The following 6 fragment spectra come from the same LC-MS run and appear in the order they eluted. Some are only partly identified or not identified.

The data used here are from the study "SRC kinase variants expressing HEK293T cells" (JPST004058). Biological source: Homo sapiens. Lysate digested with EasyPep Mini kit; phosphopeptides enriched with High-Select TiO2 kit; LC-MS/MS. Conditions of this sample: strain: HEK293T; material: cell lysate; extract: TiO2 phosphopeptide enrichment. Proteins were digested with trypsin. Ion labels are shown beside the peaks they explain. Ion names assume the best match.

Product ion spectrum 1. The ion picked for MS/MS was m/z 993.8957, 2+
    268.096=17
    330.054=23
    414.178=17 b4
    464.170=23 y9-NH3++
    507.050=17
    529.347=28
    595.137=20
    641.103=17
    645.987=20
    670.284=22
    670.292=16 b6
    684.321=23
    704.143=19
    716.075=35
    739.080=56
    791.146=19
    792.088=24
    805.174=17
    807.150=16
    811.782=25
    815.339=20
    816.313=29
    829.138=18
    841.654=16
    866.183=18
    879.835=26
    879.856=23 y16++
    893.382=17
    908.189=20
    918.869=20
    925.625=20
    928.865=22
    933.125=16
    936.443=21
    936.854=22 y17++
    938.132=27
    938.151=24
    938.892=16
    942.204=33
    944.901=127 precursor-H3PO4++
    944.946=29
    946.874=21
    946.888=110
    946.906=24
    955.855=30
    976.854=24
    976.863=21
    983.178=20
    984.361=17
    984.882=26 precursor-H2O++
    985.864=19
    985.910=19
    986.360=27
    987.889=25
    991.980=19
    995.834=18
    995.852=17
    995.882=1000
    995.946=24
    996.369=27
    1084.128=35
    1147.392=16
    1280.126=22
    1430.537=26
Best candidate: NNQGQQQNMES(+79.97)SGSQGGR
Conf.: 15%
Competing matches: NNQGQQQNMESSGS(+79.97)QGGR [10%]; NNQGQQQNMESS(+79.97)GSQGGR [10%]; none of these [65%]
The site of the modification is ambiguous.

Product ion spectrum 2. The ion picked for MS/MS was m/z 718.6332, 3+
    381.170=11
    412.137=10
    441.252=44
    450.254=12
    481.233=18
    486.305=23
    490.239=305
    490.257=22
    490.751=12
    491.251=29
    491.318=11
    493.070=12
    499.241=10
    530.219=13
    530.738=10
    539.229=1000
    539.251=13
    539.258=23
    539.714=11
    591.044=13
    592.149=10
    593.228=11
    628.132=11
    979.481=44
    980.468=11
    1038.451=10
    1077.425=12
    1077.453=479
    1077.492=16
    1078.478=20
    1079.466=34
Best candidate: no confident match

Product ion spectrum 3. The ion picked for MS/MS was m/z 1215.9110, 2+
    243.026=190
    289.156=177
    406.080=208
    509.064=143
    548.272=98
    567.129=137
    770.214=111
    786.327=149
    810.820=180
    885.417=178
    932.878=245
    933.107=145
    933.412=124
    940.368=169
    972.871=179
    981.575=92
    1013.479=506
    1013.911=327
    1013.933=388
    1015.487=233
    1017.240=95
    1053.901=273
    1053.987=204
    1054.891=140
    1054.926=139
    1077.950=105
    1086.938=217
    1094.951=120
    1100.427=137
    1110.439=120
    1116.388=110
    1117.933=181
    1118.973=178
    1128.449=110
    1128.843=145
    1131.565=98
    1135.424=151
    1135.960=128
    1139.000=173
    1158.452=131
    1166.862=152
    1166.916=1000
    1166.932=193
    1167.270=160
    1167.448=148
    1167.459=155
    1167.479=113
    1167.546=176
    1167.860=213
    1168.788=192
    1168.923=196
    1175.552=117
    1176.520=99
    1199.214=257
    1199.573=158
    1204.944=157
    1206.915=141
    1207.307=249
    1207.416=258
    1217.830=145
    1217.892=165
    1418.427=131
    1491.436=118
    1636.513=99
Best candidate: no reliable match

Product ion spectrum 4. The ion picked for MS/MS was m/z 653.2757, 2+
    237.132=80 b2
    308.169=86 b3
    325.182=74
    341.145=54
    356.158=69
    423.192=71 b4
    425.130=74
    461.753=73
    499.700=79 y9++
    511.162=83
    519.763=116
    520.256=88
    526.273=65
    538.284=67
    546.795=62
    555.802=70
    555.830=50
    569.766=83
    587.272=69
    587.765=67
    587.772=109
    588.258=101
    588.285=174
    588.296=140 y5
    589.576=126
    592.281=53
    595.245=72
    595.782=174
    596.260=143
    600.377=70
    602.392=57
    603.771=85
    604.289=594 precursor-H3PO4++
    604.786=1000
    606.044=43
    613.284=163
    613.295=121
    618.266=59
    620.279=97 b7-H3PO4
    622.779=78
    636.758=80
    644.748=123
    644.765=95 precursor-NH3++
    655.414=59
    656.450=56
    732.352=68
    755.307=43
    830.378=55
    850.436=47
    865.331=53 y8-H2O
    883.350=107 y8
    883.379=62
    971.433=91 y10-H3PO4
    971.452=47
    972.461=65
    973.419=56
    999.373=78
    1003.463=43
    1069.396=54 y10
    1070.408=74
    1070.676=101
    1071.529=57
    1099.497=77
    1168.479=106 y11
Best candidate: HVADAGS(+79.97)PGMQR
Conf.: 60%
Competing matches: none of these [40%]

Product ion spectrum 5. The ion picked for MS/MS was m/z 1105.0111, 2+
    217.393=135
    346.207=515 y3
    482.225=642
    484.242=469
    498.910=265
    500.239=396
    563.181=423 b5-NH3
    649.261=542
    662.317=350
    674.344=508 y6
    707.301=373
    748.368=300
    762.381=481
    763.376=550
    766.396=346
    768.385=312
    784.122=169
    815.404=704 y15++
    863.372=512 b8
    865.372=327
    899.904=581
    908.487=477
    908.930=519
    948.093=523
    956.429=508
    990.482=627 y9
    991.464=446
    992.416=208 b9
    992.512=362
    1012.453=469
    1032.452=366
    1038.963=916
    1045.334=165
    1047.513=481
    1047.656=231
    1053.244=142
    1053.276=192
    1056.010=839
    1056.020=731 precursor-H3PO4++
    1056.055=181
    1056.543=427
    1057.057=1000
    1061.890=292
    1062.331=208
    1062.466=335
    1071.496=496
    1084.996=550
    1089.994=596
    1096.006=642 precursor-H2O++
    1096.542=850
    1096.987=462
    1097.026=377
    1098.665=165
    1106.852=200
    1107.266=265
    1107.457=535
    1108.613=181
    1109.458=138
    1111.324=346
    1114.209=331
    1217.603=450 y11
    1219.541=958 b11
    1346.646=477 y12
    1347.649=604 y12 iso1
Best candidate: VAQNS(+79.97)PSVENIQTSQAEQAK
Conf.: 30%
Competing matches: none of these [70%]

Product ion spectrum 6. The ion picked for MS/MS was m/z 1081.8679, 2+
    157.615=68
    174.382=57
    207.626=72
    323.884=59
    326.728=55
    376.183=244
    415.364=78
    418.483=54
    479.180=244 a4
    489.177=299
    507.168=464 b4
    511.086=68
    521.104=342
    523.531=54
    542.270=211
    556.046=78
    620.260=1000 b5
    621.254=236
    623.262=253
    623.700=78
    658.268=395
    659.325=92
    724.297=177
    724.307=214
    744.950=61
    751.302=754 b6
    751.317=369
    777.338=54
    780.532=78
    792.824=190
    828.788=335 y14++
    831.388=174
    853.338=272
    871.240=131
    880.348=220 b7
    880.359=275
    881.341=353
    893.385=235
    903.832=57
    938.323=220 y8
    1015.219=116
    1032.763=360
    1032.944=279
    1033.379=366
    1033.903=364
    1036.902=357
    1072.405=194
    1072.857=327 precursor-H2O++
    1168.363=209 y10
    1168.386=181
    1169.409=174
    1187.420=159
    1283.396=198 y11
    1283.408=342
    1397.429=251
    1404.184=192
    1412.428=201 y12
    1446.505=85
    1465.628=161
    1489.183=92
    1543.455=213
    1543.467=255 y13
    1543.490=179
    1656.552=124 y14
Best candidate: DEDFLMEDDDDSDY(+79.97)GSSK
Conf.: 50%
Competing matches: none of these [50%]